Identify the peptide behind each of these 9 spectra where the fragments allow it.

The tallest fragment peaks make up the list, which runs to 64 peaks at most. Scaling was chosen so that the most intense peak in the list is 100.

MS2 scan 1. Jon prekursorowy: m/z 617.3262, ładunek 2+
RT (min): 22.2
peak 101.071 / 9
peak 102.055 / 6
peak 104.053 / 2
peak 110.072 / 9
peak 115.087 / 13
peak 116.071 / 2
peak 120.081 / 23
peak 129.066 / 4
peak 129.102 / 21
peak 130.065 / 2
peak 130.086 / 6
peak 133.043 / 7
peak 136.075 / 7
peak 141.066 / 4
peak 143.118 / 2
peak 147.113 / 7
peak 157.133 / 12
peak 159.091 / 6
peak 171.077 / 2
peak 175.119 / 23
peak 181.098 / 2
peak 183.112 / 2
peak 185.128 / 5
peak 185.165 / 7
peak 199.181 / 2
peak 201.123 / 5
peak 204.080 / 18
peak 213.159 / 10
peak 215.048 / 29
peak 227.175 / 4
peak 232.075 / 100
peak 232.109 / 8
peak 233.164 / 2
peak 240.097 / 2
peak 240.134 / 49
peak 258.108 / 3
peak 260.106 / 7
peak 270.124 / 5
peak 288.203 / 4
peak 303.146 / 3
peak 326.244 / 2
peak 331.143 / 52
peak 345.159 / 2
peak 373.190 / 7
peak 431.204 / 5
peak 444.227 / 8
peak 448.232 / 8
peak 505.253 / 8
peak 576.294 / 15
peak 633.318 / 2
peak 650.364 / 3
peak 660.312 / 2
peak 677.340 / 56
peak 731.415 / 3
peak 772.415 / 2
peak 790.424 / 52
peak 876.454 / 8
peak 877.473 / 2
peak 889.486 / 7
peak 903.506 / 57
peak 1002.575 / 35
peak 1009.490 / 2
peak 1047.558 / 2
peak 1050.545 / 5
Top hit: AC[Carbamidomethyl]VLLTQC[Carbamidomethyl]LR
Conf.: 0.99
Runners-up: none close
Elemental formula: C51H92N16O15S2
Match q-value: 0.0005
From protein: Talin rod domain-containing protein 1 (TLNRD1, Q9H1K6)
Residues: 298-307
Peaks accounted for:
101.07 → immonium Q
133.04 → immonium C(cam)
175.12 → y1
185.17 → int. VL-CO
199.18 → int. LL-CO
204.08 → a2
213.16 → int. VL
227.18 → int. LL
232.08 → b2
260.11 → int. C[Carbamidomethyl]V
288.20 → y2
303.15 → a3
326.24 → int. VLL
331.14 → b3
373.19 → int. C[Carbamidomethyl]VL
431.20 → y3-NH3
444.23 → b4
448.23 → y3
576.29 → y4
660.31 → y5-NH3
677.34 → y5
772.42 → y6-H2O
790.42 → y6
903.51 → y7
1002.58 → y8

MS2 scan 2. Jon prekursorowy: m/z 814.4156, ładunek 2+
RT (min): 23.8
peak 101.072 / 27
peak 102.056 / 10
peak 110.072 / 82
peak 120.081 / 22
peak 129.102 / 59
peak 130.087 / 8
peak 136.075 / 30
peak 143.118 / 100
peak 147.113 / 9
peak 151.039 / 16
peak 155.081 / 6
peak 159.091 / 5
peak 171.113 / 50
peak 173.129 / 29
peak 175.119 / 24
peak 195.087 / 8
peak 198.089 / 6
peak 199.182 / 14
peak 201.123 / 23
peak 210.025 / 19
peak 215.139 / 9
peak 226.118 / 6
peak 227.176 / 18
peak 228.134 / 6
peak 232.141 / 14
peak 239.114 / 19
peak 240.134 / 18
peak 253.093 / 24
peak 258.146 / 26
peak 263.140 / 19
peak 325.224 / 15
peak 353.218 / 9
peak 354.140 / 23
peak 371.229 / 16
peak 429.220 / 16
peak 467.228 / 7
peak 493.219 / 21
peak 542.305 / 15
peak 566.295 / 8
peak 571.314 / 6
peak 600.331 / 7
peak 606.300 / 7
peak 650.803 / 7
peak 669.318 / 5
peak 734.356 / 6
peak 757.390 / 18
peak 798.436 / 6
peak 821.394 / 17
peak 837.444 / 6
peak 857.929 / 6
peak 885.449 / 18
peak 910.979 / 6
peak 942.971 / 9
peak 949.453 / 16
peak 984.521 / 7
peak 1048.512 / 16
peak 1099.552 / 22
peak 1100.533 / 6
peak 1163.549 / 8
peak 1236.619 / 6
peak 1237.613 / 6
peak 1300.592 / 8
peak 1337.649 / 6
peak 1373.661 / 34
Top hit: ILTHDVQSQLNM[Oxidation]GR
Conf.: 0.99
Runners-up: none close
Elemental formula: C67H114N22O23S
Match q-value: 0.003
From protein: Talin rod domain-containing protein 1 (TLNRD1, Q9H1K6)
Residues: 91-104
Peaks accounted for:
101.07 → immonium Q
110.07 → immonium H
175.12 → y1
199.18 → a2
227.18 → b2
232.14 → y2
354.14 → int. THD
429.22 → y4-CH4SO
467.23 → int. LTHD
493.22 → y4
542.31 → y5-CH4SO
606.30 → y5
650.80 → y11++
734.36 → y6
821.39 → y7
885.45 → y8-CH4SO
949.45 → y8
984.52 → y9-CH4SO
1048.51 → y9
1099.55 → y10-CH4SO
1163.55 → y10
1300.59 → y11
1337.65 → y12-CH4SO

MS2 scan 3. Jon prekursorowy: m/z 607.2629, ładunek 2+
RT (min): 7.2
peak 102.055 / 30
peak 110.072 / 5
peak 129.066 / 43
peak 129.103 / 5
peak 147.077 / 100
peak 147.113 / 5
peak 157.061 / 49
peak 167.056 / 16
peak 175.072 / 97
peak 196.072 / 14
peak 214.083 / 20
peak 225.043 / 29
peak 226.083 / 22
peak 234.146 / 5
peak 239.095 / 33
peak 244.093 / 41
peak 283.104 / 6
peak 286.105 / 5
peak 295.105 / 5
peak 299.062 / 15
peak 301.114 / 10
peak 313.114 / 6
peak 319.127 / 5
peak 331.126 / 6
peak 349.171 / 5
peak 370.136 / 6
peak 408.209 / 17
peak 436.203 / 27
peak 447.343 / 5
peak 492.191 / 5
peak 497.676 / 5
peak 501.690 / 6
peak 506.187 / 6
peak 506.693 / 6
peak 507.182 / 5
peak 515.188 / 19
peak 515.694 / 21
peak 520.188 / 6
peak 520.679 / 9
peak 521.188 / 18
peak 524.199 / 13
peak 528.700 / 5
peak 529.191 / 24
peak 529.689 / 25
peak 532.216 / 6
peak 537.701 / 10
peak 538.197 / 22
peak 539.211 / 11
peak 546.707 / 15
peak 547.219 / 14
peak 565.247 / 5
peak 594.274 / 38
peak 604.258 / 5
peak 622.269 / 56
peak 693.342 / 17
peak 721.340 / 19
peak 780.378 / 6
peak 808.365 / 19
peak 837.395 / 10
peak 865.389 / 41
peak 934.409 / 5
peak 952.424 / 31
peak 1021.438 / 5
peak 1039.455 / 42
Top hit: SSSSGSVGESS[Formyl]SK
Conf.: 0.75
Runners-up: SSSSGSVGESSS[Formyl]K, 0.05; SSSSGSVGES[Formyl]SSK, 0.05
From protein: Keratin, type I cytoskeletal 10 (KRT10, P13645)
Residues: 568-580
Peaks accounted for, taking the likeliest candidate:
102.06 → immonium E
129.10 → y1-H2O
147.08 → a2
147.11 → y1
157.06 → b2-H2O
175.07 → b2
234.15 → y2
244.09 → b3-H2O
319.13 → int. SSSG
331.13 → b4-H2O
349.17 → y3
436.20 → y4
565.25 → y5
604.26 → y6-H2O
622.27 → y6
721.34 → y7
808.37 → y8
865.39 → y9
934.41 → y10-H2O
952.42 → y10
1021.44 → y11-H2O
1039.46 → y11

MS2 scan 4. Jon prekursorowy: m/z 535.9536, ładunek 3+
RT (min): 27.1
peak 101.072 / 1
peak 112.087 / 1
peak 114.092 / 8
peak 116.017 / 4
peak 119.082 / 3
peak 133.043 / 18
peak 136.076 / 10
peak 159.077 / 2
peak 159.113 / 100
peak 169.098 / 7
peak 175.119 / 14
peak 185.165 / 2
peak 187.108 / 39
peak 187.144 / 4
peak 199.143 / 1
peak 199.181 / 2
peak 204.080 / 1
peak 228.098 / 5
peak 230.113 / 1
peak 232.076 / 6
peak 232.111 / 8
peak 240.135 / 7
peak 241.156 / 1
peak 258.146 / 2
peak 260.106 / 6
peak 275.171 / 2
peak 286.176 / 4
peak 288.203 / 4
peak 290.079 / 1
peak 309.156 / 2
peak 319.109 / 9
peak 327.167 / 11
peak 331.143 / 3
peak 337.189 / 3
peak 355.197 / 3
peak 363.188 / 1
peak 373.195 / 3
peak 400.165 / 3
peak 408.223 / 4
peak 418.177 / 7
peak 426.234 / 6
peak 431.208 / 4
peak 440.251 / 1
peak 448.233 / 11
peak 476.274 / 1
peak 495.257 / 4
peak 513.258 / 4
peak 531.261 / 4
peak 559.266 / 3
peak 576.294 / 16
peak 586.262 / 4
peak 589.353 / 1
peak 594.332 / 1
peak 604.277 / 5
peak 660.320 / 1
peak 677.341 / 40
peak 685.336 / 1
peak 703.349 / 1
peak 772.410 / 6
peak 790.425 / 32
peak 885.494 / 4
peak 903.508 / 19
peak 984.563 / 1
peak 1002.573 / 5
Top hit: SVVSAC[Carbamidomethyl]VLLTQC[Carbamidomethyl]LR
Conf.: 0.99
Runners-up: none close
Elemental formula: C67H120N20O21S2
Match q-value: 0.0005
From protein: Talin rod domain-containing protein 1 (TLNRD1, Q9H1K6)
Residues: 294-307
Peaks accounted for:
101.07 → immonium Q
112.09 → immonium R-NH3
133.04 → immonium C(cam)
159.08 → int. SA
159.11 → a2
169.10 → b2-H2O
175.12 → y1
187.11 → b2
199.14 → int. VV
204.08 → int. AC[Carbamidomethyl]-CO
230.11 → int. TQ
232.08 → int. AC[Carbamidomethyl]
232.11 → int. C[Carbamidomethyl]V-CO
240.14 → int. VSA-H2O
258.15 → int. VSA
260.11 → int. C[Carbamidomethyl]V
286.18 → b3
288.20 → y2
319.11 → int. SAC[Carbamidomethyl]
331.14 → int. AC[Carbamidomethyl]V
355.20 → b4-H2O
418.18 → int. VSAC[Carbamidomethyl]
426.23 → b5-H2O
431.21 → y3-NH3
448.23 → y3
559.27 → y4-NH3
576.29 → y4
586.26 → b6-H2O
604.28 → b6
660.32 → y5-NH3
677.34 → y5
685.34 → b7-H2O
703.35 → b7
772.41 → y6-H2O
790.43 → y6
885.49 → y7-H2O
903.51 → y7
984.56 → y8-H2O
1002.57 → y8

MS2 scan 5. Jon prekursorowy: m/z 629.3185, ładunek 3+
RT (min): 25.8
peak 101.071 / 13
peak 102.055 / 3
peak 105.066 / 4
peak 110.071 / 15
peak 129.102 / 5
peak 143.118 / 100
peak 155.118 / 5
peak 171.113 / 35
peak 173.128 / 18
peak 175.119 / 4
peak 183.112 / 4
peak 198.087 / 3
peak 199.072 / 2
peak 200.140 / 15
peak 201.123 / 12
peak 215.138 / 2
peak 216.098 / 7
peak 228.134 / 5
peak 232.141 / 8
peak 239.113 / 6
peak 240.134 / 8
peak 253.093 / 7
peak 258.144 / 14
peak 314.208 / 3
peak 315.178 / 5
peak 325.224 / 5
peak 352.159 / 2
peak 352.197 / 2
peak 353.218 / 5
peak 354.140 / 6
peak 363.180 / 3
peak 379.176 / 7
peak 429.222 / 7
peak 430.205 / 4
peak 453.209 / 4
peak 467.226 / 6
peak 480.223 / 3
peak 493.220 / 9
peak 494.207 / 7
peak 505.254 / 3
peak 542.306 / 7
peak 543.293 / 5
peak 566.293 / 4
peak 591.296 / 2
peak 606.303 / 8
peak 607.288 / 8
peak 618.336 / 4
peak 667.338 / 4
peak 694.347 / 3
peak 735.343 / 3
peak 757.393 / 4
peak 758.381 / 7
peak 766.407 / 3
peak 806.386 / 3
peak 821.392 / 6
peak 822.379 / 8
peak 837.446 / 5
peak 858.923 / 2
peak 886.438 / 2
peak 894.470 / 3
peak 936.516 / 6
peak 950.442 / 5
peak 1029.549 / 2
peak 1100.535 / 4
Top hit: GLSILTHDVQSQLN[Deamidated]M[Oxidation]GR
Conf.: 0.45
Runners-up: GLSILTHDVQSQ[Deamidated]LNM[Oxidation]GR, 0.45
From protein: Talin rod domain-containing protein 1 (TLNRD1, Q9H1K6)
Residues: 88-104
Peaks accounted for, taking the likeliest candidate:
101.07 → immonium Q
110.07 → immonium H
143.12 → a2
171.11 → b2
173.13 → int. LS-CO
175.12 → y1
183.11 → int. LS-H2O
198.09 → int. QS-H2O
200.14 → int. VQ-CO
201.12 → int. LS
215.14 → int. LT
216.10 → int. QS
228.13 → int. VQ
232.14 → y2
239.11 → int. TH
240.13 → b3-H2O
253.09 → int. HD
258.14 → b3
314.21 → int. LSI
315.18 → y3-CH4SO
352.16 → int. HDV
352.20 → int. LTH
353.22 → b4-H2O
354.14 → int. THD
379.18 → y3
430.21 → y4-CH4SO
453.21 → int. THDV
467.23 → int. LTHD
480.22 → int. HDVQ
494.21 → y4
543.29 → y5-CH4SO
607.29 → y5
735.34 → y6
758.38 → y7-CH4SO
806.39 → y14-NH3++
822.38 → y7
837.45 → b8
886.44 → y8-CH4SO
936.52 → b9
950.44 → y8
1100.54 → y10-CH4SO

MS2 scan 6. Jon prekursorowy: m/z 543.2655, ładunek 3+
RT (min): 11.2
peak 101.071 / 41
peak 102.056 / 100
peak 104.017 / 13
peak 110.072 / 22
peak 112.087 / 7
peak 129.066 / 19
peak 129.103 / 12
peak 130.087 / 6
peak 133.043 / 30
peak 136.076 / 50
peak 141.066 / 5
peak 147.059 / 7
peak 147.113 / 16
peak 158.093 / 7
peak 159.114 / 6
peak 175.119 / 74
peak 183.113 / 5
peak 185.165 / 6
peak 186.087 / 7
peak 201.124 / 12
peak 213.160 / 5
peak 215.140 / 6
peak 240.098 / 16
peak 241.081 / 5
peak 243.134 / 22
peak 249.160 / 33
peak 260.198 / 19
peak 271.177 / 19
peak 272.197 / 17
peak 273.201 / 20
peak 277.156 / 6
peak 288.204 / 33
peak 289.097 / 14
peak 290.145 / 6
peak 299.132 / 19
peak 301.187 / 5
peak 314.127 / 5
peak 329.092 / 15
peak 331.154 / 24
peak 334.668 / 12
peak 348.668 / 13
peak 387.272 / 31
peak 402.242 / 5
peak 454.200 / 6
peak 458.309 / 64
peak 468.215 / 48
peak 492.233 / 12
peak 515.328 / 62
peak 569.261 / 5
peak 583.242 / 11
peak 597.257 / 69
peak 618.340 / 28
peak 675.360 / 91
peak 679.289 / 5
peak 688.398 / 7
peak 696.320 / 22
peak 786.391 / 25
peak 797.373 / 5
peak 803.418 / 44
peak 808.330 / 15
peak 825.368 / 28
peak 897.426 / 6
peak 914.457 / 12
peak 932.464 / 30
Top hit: C[Carbamidomethyl]R[Methyl]HEVEQGC[Carbamidomethyl]AVLR
Conf.: 0.90
Runners-up: none close
Elemental formula: C65H110N24O21S2
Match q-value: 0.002
From protein: Talin rod domain-containing protein 1 (TLNRD1, Q9H1K6)
Residues: 156-168
Peaks accounted for:
101.07 → immonium Q
102.06 → immonium E
110.07 → immonium H
112.09 → immonium R-NH3
133.04 → a1
158.09 → y1-NH3
175.12 → y1
185.17 → int. VL-CO
186.09 → int. QG
213.16 → int. VL
271.18 → y2-NH3
288.20 → y2
289.10 → int. GC[Carbamidomethyl]A
299.13 → b4++
314.13 → b2-NH3
331.15 → b2
348.67 → b5++
387.27 → y3
458.31 → y4
468.22 → b3
569.26 → a4
597.26 → b4
618.34 → y5
675.36 → y6
696.32 → b5
786.39 → y7-NH3
797.37 → a6
803.42 → y7
825.37 → b6
914.46 → y8-H2O
932.46 → y8

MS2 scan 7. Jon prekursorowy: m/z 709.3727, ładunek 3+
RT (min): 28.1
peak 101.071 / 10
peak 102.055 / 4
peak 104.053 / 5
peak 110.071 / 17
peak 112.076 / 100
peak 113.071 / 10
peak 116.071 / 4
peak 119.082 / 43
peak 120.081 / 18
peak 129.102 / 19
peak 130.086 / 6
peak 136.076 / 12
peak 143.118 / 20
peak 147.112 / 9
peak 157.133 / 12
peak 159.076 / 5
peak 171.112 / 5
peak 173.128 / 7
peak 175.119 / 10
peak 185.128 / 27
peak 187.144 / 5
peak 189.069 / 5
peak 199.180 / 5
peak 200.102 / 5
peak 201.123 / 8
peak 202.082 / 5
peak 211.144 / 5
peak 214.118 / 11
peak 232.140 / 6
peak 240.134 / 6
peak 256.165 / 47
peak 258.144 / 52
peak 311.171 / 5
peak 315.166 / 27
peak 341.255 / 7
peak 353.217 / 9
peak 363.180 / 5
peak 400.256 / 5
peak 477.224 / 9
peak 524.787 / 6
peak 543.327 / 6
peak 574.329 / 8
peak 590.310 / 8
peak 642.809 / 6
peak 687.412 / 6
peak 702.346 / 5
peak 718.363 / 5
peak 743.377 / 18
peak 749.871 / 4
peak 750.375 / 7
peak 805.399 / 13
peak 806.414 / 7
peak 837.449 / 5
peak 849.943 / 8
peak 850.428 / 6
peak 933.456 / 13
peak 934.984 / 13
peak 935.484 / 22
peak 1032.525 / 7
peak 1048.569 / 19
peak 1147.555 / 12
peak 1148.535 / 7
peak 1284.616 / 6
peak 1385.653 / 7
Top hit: TK[Formyl]GLSILTHDVQSQLNMGR
Conf.: 0.85
Runners-up: something unlisted, 0.15
Elemental formula: C89H152N28O30S
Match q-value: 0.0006
From protein: Talin rod domain-containing protein 1 (TLNRD1, Q9H1K6)
Residues: 86-104
Peaks accounted for:
101.07 → immonium Q
104.05 → immonium M
110.07 → immonium H
175.12 → y1
232.14 → y2
240.13 → b2-H2O
258.14 → b2
315.17 → b3
363.18 → y3
477.22 → y4
590.31 → y5
642.81 → y11++
718.36 → y6
749.87 → y13++
750.38 → y13++ isotope
805.40 → y7
806.41 → y14++
849.94 → y15++
933.46 → y8
934.98 → y17++
935.48 → y17++ isotope
1032.53 → y9
1147.56 → y10
1284.62 → y11
1385.65 → y12

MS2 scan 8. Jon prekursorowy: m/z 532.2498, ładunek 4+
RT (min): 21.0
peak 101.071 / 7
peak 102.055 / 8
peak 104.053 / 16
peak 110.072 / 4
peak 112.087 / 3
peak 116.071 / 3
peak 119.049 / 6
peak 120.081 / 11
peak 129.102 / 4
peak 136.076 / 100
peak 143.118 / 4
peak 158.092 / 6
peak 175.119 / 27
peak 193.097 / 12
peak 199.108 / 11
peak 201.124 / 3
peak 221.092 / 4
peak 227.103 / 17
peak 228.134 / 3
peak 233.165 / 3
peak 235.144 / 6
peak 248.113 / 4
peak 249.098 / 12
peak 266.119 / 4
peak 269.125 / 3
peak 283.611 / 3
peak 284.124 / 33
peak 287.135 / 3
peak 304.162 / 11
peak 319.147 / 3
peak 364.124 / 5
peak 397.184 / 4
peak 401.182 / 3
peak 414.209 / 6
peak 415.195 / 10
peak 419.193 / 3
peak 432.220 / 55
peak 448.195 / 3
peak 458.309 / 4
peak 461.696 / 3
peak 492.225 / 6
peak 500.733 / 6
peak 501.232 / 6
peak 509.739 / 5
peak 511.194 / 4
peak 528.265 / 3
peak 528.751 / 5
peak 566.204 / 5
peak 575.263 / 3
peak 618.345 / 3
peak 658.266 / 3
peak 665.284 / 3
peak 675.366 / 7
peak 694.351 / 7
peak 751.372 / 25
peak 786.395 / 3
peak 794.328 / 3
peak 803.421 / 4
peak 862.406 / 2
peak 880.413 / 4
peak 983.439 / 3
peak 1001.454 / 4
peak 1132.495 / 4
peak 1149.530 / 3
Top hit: QHDFFK[Carbamidomethyl]SAMPEGYVQER
Conf.: 0.70
Runners-up: something unlisted, 0.30
Peaks accounted for:
101.07 → a1
102.06 → immonium E
104.05 → immonium M
110.07 → immonium H
112.09 → immonium R-NH3
120.08 → immonium F
136.08 → immonium Y
158.09 → y1-NH3
175.12 → y1
193.10 → int. GY-CO
199.11 → int. PE-CO
221.09 → int. GY
227.10 → int. PE
228.13 → int. VQ
248.11 → b2-H2O
249.10 → b2-NH3
284.12 → int. PEG
287.14 → y2-NH3
304.16 → y2
364.12 → b3-NH3
414.21 → y3-H2O
415.20 → y3-NH3
432.22 → y3
500.73 → b8-H2O++
501.23 → b8-NH3++
509.74 → b8++
511.19 → b4-NH3
575.26 → b9++
658.27 → b5-NH3
694.35 → y5
751.37 → y6
862.41 → y7-H2O
880.41 → y7
1001.45 → b8-NH3
1132.50 → b9-NH3

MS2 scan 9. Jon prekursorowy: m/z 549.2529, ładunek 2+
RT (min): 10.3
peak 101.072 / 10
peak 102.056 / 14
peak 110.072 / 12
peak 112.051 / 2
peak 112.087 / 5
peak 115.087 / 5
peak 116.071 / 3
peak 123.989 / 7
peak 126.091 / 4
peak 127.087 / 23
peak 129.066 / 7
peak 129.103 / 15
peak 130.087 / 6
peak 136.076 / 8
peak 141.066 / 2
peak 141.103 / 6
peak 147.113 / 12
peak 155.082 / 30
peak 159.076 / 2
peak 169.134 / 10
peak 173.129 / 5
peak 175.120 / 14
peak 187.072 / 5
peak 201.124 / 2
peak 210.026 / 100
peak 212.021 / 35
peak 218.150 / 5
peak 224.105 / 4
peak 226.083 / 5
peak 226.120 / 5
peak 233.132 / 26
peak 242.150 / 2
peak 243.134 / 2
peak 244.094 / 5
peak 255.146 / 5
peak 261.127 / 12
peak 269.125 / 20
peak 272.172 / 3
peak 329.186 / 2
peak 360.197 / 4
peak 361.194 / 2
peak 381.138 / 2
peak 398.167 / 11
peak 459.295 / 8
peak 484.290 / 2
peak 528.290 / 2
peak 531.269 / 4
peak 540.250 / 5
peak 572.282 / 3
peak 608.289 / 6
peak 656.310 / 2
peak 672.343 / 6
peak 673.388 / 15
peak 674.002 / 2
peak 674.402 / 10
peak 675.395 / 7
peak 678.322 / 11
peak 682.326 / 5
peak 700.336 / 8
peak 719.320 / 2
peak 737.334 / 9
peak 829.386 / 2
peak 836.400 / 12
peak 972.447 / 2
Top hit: unassigned

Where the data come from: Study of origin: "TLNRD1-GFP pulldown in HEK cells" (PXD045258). This one is from Homo sapiens. Sample details: strain: HEK293T; material: cell lysate; genotype: transient expression of GFP-TLNRD1; treatment: GFP-TLNRD1 bait; medium: DMEM with 10% fetal bovine serum; extract: GFP-Trap pulldown. Proteins were digested with trypsin. Run on Orbitrap Fusion Lumos, fragmented with HCD.